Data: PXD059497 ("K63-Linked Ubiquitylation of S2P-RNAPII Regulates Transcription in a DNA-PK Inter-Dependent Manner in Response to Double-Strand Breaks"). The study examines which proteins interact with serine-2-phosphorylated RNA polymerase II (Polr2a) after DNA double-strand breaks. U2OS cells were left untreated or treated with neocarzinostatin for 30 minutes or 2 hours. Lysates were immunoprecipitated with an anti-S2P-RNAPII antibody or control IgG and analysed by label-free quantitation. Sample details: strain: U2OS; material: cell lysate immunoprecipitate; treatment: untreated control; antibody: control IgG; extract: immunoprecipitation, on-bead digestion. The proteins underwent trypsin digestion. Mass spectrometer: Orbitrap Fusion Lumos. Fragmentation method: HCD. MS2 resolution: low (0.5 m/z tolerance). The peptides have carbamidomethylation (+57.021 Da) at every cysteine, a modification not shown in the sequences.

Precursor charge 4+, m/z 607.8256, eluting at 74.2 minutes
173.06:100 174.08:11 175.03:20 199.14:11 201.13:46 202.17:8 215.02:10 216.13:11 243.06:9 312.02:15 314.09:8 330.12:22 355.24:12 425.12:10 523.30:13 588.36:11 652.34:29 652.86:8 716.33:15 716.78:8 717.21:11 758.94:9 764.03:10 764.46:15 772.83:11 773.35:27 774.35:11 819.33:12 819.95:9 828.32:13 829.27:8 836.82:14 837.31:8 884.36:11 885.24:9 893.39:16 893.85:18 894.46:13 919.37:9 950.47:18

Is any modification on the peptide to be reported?
No, nothing to report.

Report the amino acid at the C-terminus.
That is arginine (R).

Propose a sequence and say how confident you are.
1. SLEAEILQLQEELASSERARR: confident, 99%

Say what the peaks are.
173.06,a2
175.03,y1
201.13,b2
312.02,b3-H2O
314.09,y2-NH3
330.12,b3
523.30,y9++
652.34,y11++
716.33,y12++
764.03,y13-H2O++
773.35,y13++
836.82,y14++
884.36,b8
893.85,y15++
950.47,y16++